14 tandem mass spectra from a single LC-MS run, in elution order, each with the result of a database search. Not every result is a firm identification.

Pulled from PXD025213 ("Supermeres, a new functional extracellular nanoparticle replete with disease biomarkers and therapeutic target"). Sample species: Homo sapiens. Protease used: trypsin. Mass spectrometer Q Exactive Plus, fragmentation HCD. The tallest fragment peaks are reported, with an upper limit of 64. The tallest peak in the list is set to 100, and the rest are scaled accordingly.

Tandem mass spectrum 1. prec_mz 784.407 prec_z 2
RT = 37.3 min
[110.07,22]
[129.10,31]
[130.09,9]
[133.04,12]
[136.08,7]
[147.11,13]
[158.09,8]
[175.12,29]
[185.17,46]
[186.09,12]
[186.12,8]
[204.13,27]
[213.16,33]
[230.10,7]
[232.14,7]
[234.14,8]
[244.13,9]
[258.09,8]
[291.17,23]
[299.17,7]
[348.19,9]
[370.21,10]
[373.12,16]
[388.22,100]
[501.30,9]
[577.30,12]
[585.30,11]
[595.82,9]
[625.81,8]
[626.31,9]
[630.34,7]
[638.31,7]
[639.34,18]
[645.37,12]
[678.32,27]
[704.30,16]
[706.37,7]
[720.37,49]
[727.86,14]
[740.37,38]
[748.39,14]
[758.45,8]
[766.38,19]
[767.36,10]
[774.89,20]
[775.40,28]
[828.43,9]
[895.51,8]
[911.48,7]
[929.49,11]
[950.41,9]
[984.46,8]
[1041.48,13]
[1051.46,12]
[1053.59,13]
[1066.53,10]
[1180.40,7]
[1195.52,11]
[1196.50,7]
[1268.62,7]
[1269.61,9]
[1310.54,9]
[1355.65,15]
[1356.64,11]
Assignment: IVADKD(cam)YSVTANSK (confidence 0.60)
Assigned peaks:
147.11,y(1)
234.14,y(2)
348.19,y(3)
706.37,y(7)
1041.48,y(9)
585.30,y(10)++
1355.65,y(12)
678.32,y(12)++
727.86,y(13)++
213.16,b(2)
129.10,y(1)-H2O
130.09,y(1)-NH3
185.17,a(2)
775.40,precursor-H2O++
136.08,imm(Y)

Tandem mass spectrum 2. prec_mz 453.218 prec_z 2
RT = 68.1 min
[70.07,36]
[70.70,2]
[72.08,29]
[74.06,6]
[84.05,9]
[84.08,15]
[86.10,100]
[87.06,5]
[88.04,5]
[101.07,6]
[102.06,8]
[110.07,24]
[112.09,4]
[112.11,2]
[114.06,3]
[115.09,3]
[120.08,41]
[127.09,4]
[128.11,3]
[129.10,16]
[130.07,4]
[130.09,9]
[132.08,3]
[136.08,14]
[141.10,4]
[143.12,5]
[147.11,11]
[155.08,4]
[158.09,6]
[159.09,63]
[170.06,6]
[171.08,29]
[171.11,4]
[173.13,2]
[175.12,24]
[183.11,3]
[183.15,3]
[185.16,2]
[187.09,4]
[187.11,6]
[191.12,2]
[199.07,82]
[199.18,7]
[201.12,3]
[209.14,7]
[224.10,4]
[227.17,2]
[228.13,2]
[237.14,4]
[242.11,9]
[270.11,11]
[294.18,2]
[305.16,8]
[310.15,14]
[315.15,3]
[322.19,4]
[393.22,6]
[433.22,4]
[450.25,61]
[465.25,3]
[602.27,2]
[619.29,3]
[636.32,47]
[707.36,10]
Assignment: (+26)-DGAWGAFR (confidence 0.85)
Modified residues: an acetaldehyde adduct on the N-terminus
Protein's organism: Homo sapiens
Assigned peaks:
175.12,y(1)
322.19,y(2)
393.22,y(3)
450.25,y(4)
636.32,y(5)
707.36,y(6)
199.07,b(2)
270.11,b(3)
158.09,y(1)-NH3
305.16,y(2)-NH3
433.22,y(4)-NH3
310.15,y(5)-NH3++
114.06,a(1)
171.08,a(2)
242.11,a(3)
315.15,int GAW
88.04,imm(D)
112.09,imm(R-NH3)
120.08,imm(F)
159.09,imm(W)

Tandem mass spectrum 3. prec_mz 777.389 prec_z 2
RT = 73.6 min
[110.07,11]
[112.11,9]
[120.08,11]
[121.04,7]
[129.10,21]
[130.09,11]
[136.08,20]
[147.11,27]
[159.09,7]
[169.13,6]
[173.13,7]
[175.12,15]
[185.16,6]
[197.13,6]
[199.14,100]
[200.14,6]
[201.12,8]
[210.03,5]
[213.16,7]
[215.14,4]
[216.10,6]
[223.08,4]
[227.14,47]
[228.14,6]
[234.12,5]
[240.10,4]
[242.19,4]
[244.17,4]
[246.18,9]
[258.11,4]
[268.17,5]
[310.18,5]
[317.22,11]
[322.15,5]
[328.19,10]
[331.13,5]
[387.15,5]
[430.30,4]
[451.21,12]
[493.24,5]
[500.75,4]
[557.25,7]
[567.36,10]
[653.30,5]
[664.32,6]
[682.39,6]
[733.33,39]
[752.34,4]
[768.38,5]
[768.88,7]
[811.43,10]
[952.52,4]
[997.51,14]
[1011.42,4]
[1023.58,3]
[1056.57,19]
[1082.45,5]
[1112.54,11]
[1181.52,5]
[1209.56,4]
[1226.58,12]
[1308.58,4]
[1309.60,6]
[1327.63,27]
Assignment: (+26)-SLTNDWEDHLAVK (confidence 0.60)
Assigned peaks:
147.11,y(1)
246.18,y(2)
317.22,y(3)
430.30,y(4)
567.36,y(5)
682.39,y(6)
811.43,y(7)
997.51,y(8)
1112.54,y(9)
1226.58,y(10)
1327.63,y(11)
664.32,y(11)++
227.14,b(2)
328.19,b(3)
557.25,b(5)
1308.58,b(11)
129.10,y(1)-H2O
130.09,y(1)-NH3
1209.56,y(10)-NH3
310.18,b(3)-H2O
199.14,a(2)
768.38,precursor-H2O++
768.88,precursor-NH3++
197.13,int LT-H2O
215.14,int LT
216.10,int TN
331.13,int TND
110.07,imm(H)
159.09,imm(W)

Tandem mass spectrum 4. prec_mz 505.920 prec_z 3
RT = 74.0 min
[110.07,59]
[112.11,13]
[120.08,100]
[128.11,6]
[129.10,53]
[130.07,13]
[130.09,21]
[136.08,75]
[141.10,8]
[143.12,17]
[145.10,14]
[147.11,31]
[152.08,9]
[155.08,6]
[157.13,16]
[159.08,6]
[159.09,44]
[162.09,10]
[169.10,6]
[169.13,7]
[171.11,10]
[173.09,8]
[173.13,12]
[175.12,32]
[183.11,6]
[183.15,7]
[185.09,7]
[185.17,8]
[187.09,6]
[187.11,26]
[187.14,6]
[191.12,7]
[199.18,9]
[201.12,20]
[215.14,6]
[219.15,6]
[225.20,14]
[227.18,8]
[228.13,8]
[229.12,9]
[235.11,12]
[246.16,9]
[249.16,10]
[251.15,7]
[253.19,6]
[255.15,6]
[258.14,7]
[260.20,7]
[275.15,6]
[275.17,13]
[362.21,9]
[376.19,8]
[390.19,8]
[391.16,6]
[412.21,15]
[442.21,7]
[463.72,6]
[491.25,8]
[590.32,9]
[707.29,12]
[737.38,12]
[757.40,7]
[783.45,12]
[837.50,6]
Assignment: (ac)-HLHYWFVESQK (confidence 0.25)
Assigned peaks:
147.11,y(1)
275.17,y(2)
362.21,y(3)
491.25,y(4)
590.32,y(5)
737.38,y(6)
390.19,b(5)++
463.72,b(6)++
129.10,y(1)-H2O
130.09,y(1)-NH3
258.14,y(2)-NH3
173.09,y(3)-NH3++
275.15,b(2)-H2O
412.21,b(3)-H2O
152.08,a(1)
201.12,int VE-CO
229.12,int VE
251.15,int LH
376.19,int FVE
110.07,imm(H)
120.08,imm(F)
136.08,imm(Y)
159.09,imm(W)

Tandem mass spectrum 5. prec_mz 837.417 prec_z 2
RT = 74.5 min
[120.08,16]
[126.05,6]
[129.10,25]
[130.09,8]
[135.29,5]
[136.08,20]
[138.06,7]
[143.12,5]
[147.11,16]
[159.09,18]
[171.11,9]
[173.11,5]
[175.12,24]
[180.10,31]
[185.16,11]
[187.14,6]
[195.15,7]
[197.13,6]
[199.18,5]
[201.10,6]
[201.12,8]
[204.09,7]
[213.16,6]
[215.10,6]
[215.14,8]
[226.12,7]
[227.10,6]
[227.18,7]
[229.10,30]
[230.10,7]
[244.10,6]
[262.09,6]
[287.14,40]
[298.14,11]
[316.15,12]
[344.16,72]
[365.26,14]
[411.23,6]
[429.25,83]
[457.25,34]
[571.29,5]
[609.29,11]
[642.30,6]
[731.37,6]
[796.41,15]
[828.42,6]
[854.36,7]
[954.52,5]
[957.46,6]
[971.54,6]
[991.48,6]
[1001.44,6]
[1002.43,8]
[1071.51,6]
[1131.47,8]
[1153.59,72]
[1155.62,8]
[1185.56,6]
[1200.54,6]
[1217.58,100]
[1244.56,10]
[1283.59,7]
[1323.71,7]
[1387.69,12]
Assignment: (ac)-IMGIPEEEQM(ox)GLLR (confidence 0.35)
Assigned peaks:
175.12,y(1)
991.48,y(8)
1217.58,y(10)
609.29,y(10)++
1387.69,y(12)
287.14,b(2)
344.16,b(3)
457.25,b(4)
1153.59,y(10)-CH4SO
429.25,a(4)

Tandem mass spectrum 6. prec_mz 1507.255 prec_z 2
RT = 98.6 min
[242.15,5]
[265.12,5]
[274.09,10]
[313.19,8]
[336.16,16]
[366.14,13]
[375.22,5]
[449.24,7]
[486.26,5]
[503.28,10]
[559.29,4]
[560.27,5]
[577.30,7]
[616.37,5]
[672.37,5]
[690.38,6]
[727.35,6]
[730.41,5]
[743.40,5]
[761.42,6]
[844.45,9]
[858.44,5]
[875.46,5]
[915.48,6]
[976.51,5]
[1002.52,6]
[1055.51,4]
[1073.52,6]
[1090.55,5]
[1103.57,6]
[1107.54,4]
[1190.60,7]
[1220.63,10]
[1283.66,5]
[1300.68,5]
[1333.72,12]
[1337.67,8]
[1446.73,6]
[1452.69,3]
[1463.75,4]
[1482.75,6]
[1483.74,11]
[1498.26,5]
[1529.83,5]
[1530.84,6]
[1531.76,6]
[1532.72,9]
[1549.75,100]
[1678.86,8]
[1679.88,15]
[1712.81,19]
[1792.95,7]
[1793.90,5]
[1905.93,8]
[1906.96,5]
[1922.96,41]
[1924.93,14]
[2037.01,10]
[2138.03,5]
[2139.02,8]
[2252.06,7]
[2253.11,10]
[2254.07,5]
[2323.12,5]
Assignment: TYALQLANTNPLYPDFSTSANNIQIDK at M+1 (confidence 0.99)
Modified residues: none
Protein's organism: Homo sapiens
Assigned peaks:
375.22,y(3)
503.28,y(4)
616.37,y(5)
730.41,y(6)
844.45,y(7)
915.48,y(8)
1002.52,y(9)
1103.57,y(10)
1190.60,y(11)
1337.67,y(12)
1452.69,y(13)
1549.75,y(14)
1712.81,y(15)
1922.96,y(17)
2138.03,y(19)
2252.06,y(20)
2323.12,y(21)
265.12,b(2)
336.16,b(3)
449.24,b(4)
577.30,b(5)
690.38,b(6)
761.42,b(7)
875.46,b(8)
976.51,b(9)
1090.55,b(10)
1300.68,b(12)
1463.75,b(13)
486.26,y(4)-NH3
1532.72,y(14)-NH3
1905.93,y(17)-NH3
559.29,b(5)-H2O
560.27,b(5)-NH3
672.37,b(6)-H2O
743.40,b(7)-H2O
858.44,b(8)-NH3
1073.52,b(10)-NH3
1283.66,b(12)-NH3
1446.73,b(13)-NH3
242.15,int LQ
313.19,int ALQ
2139.02,y(19) isotope

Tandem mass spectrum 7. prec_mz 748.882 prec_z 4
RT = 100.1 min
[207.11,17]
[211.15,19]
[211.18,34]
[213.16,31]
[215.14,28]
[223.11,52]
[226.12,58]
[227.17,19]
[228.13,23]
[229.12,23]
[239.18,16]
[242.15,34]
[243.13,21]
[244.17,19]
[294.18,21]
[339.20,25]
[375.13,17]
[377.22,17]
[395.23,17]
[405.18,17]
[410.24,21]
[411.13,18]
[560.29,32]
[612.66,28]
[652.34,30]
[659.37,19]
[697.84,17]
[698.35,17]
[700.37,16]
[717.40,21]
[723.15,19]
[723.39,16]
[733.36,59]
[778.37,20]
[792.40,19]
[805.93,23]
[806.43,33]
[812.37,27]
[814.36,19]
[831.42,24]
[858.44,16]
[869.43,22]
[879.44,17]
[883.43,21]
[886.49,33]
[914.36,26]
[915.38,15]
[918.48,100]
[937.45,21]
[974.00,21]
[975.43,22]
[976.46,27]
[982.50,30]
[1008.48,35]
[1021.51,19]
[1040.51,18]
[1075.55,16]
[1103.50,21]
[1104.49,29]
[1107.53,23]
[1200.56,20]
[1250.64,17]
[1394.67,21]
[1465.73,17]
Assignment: SYC(cam)VDFAAIQPQIALLQEM(ox)HVTHFR at M+2 (confidence 0.90)
Modified residues: carbamidomethylation on C3 and oxidation on M19
Protein's organism: Homo sapiens
Assigned peaks:
560.29,y(4)
659.37,y(5)
1200.56,y(9)
805.93,y(13)++
918.48,y(15)++
612.66,y(15)+++
411.13,b(3)
974.00,y(16)-NH3++
223.11,a(2)
339.20,int IQP
375.13,int C(cam)VD
405.18,int DFAA
410.24,int AIQP
806.43,y(13)++ isotope

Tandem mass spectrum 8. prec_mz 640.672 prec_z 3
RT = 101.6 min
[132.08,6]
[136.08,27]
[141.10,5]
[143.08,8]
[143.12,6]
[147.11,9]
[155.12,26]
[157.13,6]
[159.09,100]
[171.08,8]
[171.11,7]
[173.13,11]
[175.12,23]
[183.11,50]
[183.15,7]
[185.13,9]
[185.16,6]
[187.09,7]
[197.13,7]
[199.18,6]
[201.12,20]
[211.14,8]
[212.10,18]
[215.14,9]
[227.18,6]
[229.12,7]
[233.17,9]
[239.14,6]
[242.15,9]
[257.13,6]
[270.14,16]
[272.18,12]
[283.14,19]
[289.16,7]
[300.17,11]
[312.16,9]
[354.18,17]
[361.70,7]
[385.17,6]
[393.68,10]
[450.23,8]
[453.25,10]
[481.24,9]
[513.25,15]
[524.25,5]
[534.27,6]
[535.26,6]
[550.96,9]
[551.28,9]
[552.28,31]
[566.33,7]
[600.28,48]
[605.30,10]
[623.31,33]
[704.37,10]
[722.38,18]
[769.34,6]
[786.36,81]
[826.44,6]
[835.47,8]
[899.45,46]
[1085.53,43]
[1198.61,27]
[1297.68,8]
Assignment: (+26)-VGSPNAAVLWLWSSHNR (confidence 0.85)
Modified residues: an acetaldehyde adduct on the N-terminus
Protein's organism: Homo sapiens
Assigned peaks:
175.12,y(1)
289.16,y(2)
513.25,y(4)
600.28,y(5)
786.36,y(6)
393.68,y(6)++
899.45,y(7)
450.23,y(7)++
1085.53,y(8)
1198.61,y(9)
1297.68,y(10)
550.96,y(14)+++
183.11,b(2)
270.14,b(3)
481.24,b(5)
552.28,b(6)
623.31,b(7)
722.38,b(8)
835.47,b(9)
769.34,y(6)-NH3
385.17,y(6)-NH3++
534.27,b(6)-H2O
605.30,b(7)-H2O
704.37,b(8)-H2O
155.12,a(2)
242.15,a(3)
143.08,int AA
143.12,int AV-CO
171.11,int AV
212.10,int PN
257.13,int NAA
272.18,int LW-CO
283.14,int PNA
300.17,int LW
354.18,int PNAA
566.33,int PNAAVL
159.09,imm(W)

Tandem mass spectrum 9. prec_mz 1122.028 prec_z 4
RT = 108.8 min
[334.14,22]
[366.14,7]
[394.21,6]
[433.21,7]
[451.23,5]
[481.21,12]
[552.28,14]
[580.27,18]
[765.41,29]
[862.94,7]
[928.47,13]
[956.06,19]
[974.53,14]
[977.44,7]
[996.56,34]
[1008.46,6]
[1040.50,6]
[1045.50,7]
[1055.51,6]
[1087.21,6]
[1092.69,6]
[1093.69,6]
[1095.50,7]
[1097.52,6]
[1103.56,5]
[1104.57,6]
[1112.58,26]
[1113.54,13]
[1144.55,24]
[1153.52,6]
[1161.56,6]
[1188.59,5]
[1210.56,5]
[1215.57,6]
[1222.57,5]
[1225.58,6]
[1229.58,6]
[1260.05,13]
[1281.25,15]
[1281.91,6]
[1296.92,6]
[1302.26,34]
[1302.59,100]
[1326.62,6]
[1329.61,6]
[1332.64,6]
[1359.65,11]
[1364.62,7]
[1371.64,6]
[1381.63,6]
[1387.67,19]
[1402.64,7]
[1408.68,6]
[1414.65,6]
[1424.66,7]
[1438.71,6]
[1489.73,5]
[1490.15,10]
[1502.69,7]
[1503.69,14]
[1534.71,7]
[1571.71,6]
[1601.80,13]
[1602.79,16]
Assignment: VFFGEPGPWFNQLDM(ox)DGDKTSVFHDVDGSVSEYPGSYLTK at M+1 (confidence 0.50) or VFFGEPGPWFN(deam)QLDM(ox)DGDKTSVFHDVDGSVSEYPGSYLTK (confidence 0.05)
The extra dalton could be deamidation or an isotope peak.
Assigned peaks (first sequence):
765.41,y(7)
928.47,y(8)
1144.55,y(10)
1387.67,y(13)
1502.69,y(14)
1302.26,y(35)+++
394.21,b(3)
451.23,b(4)
580.27,b(5)
1040.50,y(9)-NH3
552.28,a(5)
334.14,int FGE
481.21,int FFGE
1302.59,y(35)+++ isotope
1503.69,y(14) isotope

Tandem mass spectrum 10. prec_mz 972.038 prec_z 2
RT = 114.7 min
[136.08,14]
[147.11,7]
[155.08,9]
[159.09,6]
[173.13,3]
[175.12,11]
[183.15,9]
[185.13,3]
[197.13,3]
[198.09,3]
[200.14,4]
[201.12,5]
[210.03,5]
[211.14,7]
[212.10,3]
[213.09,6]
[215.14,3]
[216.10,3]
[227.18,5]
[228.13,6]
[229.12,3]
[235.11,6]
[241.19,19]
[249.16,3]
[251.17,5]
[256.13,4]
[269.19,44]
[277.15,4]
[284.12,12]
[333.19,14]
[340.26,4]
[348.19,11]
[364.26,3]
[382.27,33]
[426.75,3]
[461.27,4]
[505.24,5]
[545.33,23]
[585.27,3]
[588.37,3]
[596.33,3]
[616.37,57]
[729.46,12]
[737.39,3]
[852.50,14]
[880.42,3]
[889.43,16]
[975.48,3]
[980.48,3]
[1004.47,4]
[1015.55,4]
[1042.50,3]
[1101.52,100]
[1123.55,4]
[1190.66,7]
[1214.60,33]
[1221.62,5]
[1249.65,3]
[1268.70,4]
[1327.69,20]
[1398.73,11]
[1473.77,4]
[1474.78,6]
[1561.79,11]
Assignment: (ac)-LLIYAILPDGEVVGDSAR (confidence 0.90)
Modified residues: acetylation on the N-terminus
Protein's organism: Bos taurus
Assigned peaks:
175.12,y(1)
333.19,y(3)
505.24,y(5)
1004.47,y(10)
1101.52,y(11)
1214.60,y(12)
1327.69,y(13)
1398.73,y(14)
1561.79,y(15)
269.19,b(2)
382.27,b(3)
545.33,b(4)
616.37,b(5)
729.46,b(6)
251.17,b(2)-H2O
364.26,b(3)-H2O
241.19,a(2)
588.37,a(5)
183.15,int LP-CO
185.13,int AI
201.12,int EV-CO
211.14,int LP
213.09,int PD
227.18,int LI
229.12,int EV
235.11,int YA
249.16,int IY-CO
277.15,int IY
348.19,int IYA
461.27,int LIYA
136.08,imm(Y)

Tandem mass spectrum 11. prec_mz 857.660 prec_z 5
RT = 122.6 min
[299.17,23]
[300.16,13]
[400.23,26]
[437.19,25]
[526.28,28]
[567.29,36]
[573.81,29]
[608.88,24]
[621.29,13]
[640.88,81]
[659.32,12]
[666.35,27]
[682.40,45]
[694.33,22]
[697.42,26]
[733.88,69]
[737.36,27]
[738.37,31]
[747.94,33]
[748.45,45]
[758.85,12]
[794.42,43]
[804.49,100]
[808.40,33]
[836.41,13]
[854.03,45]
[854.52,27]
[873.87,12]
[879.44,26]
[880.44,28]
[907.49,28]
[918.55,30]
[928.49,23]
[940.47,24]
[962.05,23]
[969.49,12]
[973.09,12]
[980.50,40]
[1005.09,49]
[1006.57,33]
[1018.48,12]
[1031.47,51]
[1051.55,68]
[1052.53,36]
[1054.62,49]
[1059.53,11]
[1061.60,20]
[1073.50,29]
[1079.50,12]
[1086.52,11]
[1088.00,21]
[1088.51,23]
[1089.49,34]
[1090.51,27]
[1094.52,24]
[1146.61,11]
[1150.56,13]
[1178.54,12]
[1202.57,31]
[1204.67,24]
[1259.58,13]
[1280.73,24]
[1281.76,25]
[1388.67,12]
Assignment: TPELRDDDFLGGAEC(cam)SLGQIVSSQVLTLPLM(ox)LKPGKPAGR at M+2 (confidence 0.90)
Modified residues: carbamidomethylation on C15 and oxidation on M31
Protein's organism: Homo sapiens
Assigned peaks:
400.23,y(4)
682.40,y(7)
1280.73,y(12)
640.88,y(12)++
697.42,y(13)++
747.94,y(14)++
804.49,y(15)++
854.03,y(16)++
1005.09,y(19)++
1054.62,y(20)++
299.17,b(5)++
1089.49,b(9)
1202.57,b(10)
1259.58,b(11)
694.33,b(13)++
758.85,b(14)++
1031.47,b(19)++
1088.00,b(20)++
608.88,y(12)-CH4SO++
973.09,y(19)-CH4SO++
621.29,b(11)-H2O++
873.87,b(16)-NH3++
1079.50,b(20)-NH3++
300.16,a(3)
748.45,y(14)++ isotope

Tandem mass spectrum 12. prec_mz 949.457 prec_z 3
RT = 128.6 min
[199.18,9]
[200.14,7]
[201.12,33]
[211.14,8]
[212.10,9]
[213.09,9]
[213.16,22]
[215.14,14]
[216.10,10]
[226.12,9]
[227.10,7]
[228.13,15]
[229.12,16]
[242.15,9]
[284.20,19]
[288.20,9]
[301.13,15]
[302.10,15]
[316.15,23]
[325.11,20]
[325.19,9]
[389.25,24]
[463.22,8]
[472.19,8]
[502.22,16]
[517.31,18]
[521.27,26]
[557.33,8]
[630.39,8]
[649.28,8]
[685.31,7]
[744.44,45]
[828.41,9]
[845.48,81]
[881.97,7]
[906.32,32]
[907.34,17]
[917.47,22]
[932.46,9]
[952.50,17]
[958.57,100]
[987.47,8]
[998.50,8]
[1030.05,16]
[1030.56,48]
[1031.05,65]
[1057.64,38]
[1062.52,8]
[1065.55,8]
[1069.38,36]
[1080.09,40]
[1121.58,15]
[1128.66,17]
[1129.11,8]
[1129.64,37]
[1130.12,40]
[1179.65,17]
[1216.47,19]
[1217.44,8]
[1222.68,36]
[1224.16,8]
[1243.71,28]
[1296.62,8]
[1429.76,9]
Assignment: QDPEC(cam)EFYFSLDADAVLTNLQTLR at M+1 (confidence 0.98)
Modified residues: carbamidomethylation on C5
Protein's organism: Homo sapiens
Assigned peaks:
288.20,y(2)
389.25,y(3)
517.31,y(4)
630.39,y(5)
744.44,y(6)
845.48,y(7)
958.57,y(8)
1057.64,y(9)
1128.66,y(10)
1243.71,y(11)
1429.76,y(13)
906.32,b(7)
1069.38,b(8)
1216.47,b(9)
216.10,a(2)
284.20,int AVL
302.10,int DAD
316.15,int SLD
463.22,int FSLD

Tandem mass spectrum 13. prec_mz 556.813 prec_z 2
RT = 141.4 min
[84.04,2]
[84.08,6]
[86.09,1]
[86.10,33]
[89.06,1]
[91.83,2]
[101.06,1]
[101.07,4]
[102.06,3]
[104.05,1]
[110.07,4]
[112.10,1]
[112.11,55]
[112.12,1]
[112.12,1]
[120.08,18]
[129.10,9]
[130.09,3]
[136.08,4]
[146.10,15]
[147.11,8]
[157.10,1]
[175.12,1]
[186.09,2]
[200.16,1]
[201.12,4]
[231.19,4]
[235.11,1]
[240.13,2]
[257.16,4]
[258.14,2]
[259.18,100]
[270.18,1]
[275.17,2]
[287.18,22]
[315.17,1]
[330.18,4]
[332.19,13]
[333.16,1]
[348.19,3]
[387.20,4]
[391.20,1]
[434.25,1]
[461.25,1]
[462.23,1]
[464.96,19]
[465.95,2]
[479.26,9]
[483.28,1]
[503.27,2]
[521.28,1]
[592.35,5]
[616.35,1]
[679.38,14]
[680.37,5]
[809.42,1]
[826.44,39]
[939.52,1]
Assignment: (+26)-FLFSLFGQK (confidence 0.85)
Modified residues: an acetaldehyde adduct on the N-terminus
Protein's organism: Homo sapiens
Assigned peaks:
147.11,y(1)
275.17,y(2)
332.19,y(3)
479.26,y(4)
240.13,y(4)++
592.35,y(5)
679.38,y(6)
826.44,y(7)
939.52,y(8)
287.18,b(2)
434.25,b(3)
521.28,b(4)
129.10,y(1)-H2O
130.09,y(1)-NH3
257.16,y(2)-H2O
258.14,y(2)-NH3
315.17,y(3)-NH3
461.25,y(4)-H2O
809.42,y(7)-NH3
503.27,b(4)-H2O
616.35,b(5)-H2O
146.10,a(1)
259.18,a(2)
186.09,int GQ
201.12,int SL
235.11,int FS
330.18,int LFS-H2O
333.16,int FGQ
348.19,int LFS
84.04,imm(Q-NH3)
84.08,imm(K-NH3)
86.10,imm(L/I)
101.07,imm(Q)
120.08,imm(F)

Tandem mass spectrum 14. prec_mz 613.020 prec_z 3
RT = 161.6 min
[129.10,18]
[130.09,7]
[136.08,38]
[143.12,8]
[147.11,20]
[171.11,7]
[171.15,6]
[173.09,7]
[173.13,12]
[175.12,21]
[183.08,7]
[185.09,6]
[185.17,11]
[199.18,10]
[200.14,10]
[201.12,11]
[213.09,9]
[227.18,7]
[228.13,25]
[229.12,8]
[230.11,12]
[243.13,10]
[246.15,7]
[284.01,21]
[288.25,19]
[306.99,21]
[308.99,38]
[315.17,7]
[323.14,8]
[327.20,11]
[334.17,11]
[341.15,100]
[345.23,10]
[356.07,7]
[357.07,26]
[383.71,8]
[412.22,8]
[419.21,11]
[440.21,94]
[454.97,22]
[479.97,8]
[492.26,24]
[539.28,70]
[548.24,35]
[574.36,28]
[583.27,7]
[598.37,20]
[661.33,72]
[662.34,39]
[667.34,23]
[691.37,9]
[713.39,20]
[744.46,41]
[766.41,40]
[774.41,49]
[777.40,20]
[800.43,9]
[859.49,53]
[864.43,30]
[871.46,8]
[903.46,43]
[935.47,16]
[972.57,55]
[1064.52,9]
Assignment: (+26)-DAQVVQVVLDGLSNILK (confidence 0.85)
Modified residues: an acetaldehyde adduct on the N-terminus
Protein's organism: Homo sapiens
Assigned peaks:
147.11,y(1)
574.36,y(5)
744.46,y(7)
859.49,y(8)
972.57,y(9)
213.09,b(2)
341.15,b(3)
440.21,b(4)
539.28,b(5)
667.34,b(6)
766.41,b(7)
129.10,y(1)-H2O
130.09,y(1)-NH3
323.14,b(3)-H2O
185.09,a(2)
412.22,a(4)
315.17,int LSN
327.20,int QVV